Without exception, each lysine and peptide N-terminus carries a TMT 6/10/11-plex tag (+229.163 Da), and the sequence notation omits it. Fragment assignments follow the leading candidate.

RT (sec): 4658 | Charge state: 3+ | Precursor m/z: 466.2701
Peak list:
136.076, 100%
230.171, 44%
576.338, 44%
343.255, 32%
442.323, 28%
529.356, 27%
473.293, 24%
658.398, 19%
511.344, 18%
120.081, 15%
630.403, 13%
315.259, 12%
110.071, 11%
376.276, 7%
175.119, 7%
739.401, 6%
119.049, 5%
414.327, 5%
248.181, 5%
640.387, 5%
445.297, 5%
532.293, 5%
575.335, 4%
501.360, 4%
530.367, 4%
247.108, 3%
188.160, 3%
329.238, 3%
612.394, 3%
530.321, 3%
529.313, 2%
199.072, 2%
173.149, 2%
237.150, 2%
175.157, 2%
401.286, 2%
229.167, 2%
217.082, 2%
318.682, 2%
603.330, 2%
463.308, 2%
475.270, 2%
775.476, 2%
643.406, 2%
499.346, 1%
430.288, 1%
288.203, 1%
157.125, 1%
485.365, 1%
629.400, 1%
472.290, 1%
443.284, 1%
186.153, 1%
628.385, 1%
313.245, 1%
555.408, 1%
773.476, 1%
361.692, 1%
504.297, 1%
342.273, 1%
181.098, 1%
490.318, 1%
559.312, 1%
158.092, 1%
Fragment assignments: 136.076: imm(Y), 199.072: int SE-H2O, 217.082: int SE, 230.171: tag ion, 315.259: a1, 343.255: b1, 361.692: y4-NH3(2+), 376.276: y1, 414.327: a2, 442.323: b2, 445.297: y2, 501.360: a3, 511.344: b3-H2O, 529.356: b3, 559.312: y3-NH3, 576.338: y3, 630.403: a4, 640.387: b4-H2O, 658.398: b4, 739.401: y4
Plausible peptides:
- LVSEYMS(-18.01)K, probability 85%
Mods: dehydration on S7
Calculated monoisotopic mass: 1395.7838 Da
Precursor error: +3.4 ppm
Share of listed intensity explained: 73%
Bonds covered: 7 of 7
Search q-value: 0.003
Species: Homo sapiens
Neutral mass: 1395.788 Da

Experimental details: Organism: Homo sapiens. FASP trypsin digestion, 6-plex TMT labelling, HPLC peptide fractionation, TiO2 phosphopeptide enrichment; nano-LC (EASY-nLC 1000) C18 gradient with formic acid/acetonitrile, Orbitrap Exploris 480, DDA top-15 HCD. Experimental condition: strain: HUDEP2; material: cells; mixed conditions: wild type and HBB knockout. Enzyme: trypsin. These are HCD spectra.